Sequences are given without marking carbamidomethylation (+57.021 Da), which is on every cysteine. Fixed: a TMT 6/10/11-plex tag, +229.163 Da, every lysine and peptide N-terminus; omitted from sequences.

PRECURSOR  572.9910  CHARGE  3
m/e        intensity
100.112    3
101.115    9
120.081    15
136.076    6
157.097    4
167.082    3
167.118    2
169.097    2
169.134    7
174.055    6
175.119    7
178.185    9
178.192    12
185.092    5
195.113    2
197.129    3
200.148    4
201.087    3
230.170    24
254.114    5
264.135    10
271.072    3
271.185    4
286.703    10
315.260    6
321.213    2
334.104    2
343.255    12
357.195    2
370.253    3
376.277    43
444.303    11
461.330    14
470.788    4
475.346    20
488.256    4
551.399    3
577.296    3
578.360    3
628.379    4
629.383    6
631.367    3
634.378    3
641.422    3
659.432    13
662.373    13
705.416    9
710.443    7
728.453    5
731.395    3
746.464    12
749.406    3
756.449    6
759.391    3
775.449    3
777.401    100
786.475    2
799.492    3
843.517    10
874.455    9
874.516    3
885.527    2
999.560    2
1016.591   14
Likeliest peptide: ITW[Dioxidation]DPPSSPVK
Confidence: 90%
Modifications: dioxidation on W3 | Calculated monoisotopic mass: 1715.9500 Da | Error: +0.7 ppm | Protein match: Collagen alpha-1(XIV) chain (COL14A1, Q05707) | Species: Homo sapiens
Labelled peaks:
internal PS-CO: 157.10
internal PS-H2O: 167.08
internal PP-CO: 167.12
internal PV-CO: 169.13
internal PS: 185.09
internal PP: 195.11
internal PV: 197.13
cleaved tag: 230.17
y3++: 286.70
a1+: 315.26
y4-H2O++: 321.21
internal W[Dioxidation]D: 334.10
b1+: 343.26
y1+: 376.28
b2+: 444.30
y7++: 470.79
y2+: 475.35
a3+: 634.38
y4-H2O+: 641.42
y4+: 659.43
b3+: 662.37
y5-H2O+: 728.45
y5+: 746.46
a4+: 749.41
b4-H2O+: 759.39
b4+: 777.40
y6+: 843.52
b5+: 874.46

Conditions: The specimen is from Homo sapiens. The study examines how exposure to conventional glucose-based peritoneal dialysis fluid changes the proteome of peritoneal vascular endothelium. Omental arterioles were micro-dissected from biopsies of children on peritoneal dialysis and of age-matched controls with normal renal function, then compared by TMT multiplexed proteomics; a parallel in vitro endothelial cell model tested dialysis fluid with and without alanyl-glutamine. Proteolysis was carried out with trypsin. How were the spectra acquired? On Q Exactive, using HCD.